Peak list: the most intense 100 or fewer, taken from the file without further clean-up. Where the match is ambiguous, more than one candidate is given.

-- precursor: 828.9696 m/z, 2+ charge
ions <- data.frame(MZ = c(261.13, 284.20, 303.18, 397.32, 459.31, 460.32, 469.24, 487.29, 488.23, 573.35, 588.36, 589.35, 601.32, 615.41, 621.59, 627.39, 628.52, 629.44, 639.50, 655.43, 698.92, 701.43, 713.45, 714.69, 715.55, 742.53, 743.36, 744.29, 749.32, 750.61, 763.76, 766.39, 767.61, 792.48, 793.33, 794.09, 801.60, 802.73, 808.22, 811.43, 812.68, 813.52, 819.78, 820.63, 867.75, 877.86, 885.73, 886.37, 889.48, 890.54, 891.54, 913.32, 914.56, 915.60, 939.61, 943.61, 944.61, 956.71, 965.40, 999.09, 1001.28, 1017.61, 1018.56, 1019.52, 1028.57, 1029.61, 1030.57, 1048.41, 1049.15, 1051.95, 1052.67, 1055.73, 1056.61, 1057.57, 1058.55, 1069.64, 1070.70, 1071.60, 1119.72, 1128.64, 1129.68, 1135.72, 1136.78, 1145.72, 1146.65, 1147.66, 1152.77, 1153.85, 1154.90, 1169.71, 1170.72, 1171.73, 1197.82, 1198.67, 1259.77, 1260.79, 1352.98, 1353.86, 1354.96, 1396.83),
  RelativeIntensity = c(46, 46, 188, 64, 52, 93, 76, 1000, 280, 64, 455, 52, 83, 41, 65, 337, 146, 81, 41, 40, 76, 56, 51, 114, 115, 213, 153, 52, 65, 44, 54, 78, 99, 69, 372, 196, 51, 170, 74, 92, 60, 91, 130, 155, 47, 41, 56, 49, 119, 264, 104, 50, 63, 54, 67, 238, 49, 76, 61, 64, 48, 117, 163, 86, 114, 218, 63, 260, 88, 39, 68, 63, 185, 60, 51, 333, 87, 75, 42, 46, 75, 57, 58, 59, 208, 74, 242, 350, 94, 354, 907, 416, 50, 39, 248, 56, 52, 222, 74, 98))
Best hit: LFGGILLNQITPENK (prob. 99%)
Formula: C76H125N19O22; Mass error: -0.0 ppm; Share of listed intensity explained: 39%; Bonds covered: 6 of 14; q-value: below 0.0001; Measured neutral mass: 1655.925 Da; Residues whose order the peaks leave open: L1-I5, N8-Q9, P12-K15
Assignments: y4 at 487.29; b11 at 1170.72; y5 at 588.36; b11 13C at 1171.73; y10 at 1169.71; b10 at 1069.64; b11-H2O at 1152.77; y8 at 943.61; y9 at 1056.61; y13 or b13 at 1396.83; a5 at 460.32; y7-H2O or b8-NH3 at 811.43; b10 13C at 1070.70; b6 at 601.32; b9 at 956.71; y4-H2O at 469.24; b10-NH3 at 1052.67; b9-NH3 at 939.61; a6 at 573.35; y9 13C at 1057.57; y6 at 701.43; y5 13C at 589.35; y8 13C at 944.61

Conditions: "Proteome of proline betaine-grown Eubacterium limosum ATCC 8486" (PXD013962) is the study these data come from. The biological source of the sample is Eubacterium limosum. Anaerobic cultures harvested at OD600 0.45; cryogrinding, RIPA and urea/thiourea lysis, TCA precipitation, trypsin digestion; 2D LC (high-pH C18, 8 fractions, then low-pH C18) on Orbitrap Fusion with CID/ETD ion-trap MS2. Sample conditions: strain: ATCC 8486; material: cells; medium: defined medium with 50 mM proline betaine; treatment: growth substrate proline betaine. Enzymatic digestion was performed using trypsin. The peptides were measured on Orbitrap Fusion. The fragment scans are low resolution (about ±0.5 m/z).